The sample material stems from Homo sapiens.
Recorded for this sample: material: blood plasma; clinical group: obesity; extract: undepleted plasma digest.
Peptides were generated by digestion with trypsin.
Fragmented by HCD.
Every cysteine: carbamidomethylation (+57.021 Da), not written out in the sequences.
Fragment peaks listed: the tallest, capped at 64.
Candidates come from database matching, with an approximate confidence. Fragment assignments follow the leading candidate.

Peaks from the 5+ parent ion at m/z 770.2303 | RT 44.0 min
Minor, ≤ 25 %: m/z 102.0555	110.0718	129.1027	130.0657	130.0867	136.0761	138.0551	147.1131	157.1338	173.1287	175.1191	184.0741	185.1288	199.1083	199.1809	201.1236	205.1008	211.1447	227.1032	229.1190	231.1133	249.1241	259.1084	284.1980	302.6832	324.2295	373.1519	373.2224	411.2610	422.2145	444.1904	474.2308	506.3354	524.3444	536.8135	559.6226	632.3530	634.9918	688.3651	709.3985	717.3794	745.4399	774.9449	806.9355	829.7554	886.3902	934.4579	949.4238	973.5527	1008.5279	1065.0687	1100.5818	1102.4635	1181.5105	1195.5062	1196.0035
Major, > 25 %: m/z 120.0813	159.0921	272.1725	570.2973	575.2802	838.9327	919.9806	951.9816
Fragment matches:
951.9816 → y16 2+
120.0813 → Imm-F
838.9327 → y14 2+
919.9806 → y16-CH4SO 2+
745.4399 → b7
136.0761 → Imm-Y
559.6226 → y14 3+
632.3530 → b6
973.5527 → b9
709.3985 → b13-H2O 2+
1008.5279 → y17 2+
422.2145 → b4
634.9918 → y16 3+
806.9355 → y14-CH4SO 2+
175.1191 → y1
102.0555 → Imm-E
284.1980 → LVA internal
373.2224 → b7 2+
1065.0687 → y18 2+
324.2295 → PLL internal
110.0718 → Imm-H
536.8135 → b10 2+
774.9449 → b14 2+
1100.5818 → y19 2+
Top hit: VHANPLLIDVVTYLVALIPEPSAQQLREIFNM[Oxidation]AR
Posterior probability: 90%
Alternatives: none
PTMs: oxidation on M32
Molecular formula: C175H284N46O49S
Monoisotopic mass: 3846.0866 Da
Error: +7.4 ppm
From protein: Apolipoprotein B-100 (APOB, P04114)
Location: 401-434
Neutral mass: 3846.115 Da